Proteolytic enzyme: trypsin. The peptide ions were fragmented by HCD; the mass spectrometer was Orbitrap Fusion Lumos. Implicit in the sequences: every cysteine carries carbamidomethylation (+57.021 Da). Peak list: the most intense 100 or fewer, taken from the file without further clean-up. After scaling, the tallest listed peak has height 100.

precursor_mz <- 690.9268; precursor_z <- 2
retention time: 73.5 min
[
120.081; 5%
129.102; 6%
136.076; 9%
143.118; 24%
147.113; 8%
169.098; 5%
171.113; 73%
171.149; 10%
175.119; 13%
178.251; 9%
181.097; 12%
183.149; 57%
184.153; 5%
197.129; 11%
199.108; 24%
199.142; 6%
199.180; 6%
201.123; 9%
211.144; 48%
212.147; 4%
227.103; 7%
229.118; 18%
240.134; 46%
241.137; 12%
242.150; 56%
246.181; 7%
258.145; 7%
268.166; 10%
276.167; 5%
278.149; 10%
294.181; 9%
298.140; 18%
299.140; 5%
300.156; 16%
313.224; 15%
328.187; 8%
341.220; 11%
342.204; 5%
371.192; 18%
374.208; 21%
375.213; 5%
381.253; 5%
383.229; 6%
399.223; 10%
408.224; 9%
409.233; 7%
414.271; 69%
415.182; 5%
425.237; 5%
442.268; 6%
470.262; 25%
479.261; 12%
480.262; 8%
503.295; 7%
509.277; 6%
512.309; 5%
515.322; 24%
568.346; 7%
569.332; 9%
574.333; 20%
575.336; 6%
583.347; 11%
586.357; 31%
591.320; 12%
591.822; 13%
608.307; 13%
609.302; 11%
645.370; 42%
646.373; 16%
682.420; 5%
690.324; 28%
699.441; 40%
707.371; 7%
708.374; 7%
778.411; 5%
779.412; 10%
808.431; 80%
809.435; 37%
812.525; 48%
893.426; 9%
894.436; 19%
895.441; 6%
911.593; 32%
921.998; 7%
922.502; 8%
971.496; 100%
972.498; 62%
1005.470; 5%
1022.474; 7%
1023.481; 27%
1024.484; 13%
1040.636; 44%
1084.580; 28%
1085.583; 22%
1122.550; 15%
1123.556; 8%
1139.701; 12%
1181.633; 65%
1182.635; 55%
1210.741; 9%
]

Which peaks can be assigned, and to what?
147.113 y1, 246.181 y2, 414.271 y4, 515.322 y5, 586.357 y6, 699.441 y7, 812.525 y8, 911.593 y9, 1040.636 y10, 1139.701 y11, 1210.741 y12, 171.113 b2, 242.150 b3, 341.220 b4, 470.262 b5, 569.332 b6, 682.420 b7, 129.102 y1-H2O, 568.346 y6-H2O, 512.309 y10-NH3++, 143.118 a2, 313.224 a4, 442.268 a5, 268.166 internal PAV, 300.156 internal AVE, 328.187 internal VEV, 342.204 internal EVL, 371.192 internal AAVE, 383.229 internal IATP, 399.223 internal AVEV

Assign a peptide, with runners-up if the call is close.
VAAVEVLIATPAVK
Posterior probability: 99%
Competing matches: none
Likely interfering peptide: GTVVEDAVEANFK, charge 2, m/z 689.85; its peaks: 258.145 b3, 294.181 y2, 408.224 y3, 479.261 y4, 608.307 y5, 707.371 y6, 778.411 y7, 1022.474 y9